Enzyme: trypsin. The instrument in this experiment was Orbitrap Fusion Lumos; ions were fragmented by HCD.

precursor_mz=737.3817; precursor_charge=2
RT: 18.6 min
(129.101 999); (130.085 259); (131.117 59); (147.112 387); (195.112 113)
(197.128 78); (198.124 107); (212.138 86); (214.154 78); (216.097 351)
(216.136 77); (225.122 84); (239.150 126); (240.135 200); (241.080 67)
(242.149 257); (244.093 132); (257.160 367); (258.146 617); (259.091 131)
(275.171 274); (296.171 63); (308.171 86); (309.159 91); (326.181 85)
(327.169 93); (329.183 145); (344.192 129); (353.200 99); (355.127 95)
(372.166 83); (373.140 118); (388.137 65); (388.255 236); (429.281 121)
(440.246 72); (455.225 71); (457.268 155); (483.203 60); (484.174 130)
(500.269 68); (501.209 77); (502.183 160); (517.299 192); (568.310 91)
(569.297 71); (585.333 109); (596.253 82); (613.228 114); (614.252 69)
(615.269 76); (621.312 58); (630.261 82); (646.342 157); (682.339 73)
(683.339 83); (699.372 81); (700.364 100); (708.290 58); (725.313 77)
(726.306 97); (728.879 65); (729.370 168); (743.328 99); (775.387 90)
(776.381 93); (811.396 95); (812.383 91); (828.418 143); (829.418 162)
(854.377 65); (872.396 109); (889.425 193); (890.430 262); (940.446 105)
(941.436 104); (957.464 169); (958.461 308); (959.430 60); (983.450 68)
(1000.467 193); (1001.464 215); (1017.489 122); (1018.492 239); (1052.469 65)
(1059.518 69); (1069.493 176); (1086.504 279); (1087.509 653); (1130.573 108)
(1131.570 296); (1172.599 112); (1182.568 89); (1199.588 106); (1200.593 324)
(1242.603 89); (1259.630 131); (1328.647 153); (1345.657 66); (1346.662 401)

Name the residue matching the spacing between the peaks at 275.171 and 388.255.
The spacing comes out at 113.084. That corresponds to leucine or isoleucine (L/I), residue mass 113.084.

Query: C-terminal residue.
Lysine, written K.

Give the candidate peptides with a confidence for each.
KSQLQNEEELQK
Estimated confidence: 0.99

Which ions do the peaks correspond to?
129.10 [y1-H2O], 130.09 [y1-NH3], 147.11 [y1], 198.12 [b2-H2O], 216.14 [b2], 257.16 [y2-H2O], 258.15 [y2-NH3], 275.17 [y2], 326.18 [b3-H2O], 327.17 [b3-NH3], 329.18 [internal SQL], 344.19 [b3], 388.14 [internal EEE], 388.26 [y3], 440.25 [b4-NH3], 500.27 [y4-NH3], 517.30 [y4], 568.31 [b5-NH3], 585.33 [b5], 621.31 [y10-NH3 2+], 646.34 [y5], 682.34 [b6-NH3], 699.37 [b6], 728.88 [p-NH3 2+], 775.39 [y6], 811.40 [b7-NH3], 828.42 [b7], 872.40 [y7-NH3], 889.43 [y7], 940.45 [b8-NH3], 957.46 [b8], 1000.47 [y8-NH3], 1001.46 [y8-NH3 iso1], 1017.49 [y8], 1069.49 [b9-NH3], 1086.50 [b9], 1130.57 [y9], 1182.57 [b10-NH3], 1199.59 [b10], 1328.65 [y11-NH3], 1345.66 [y11]

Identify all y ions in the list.
y1, y2, y3, y4, y5, y6, y7, y8, y9 and y11.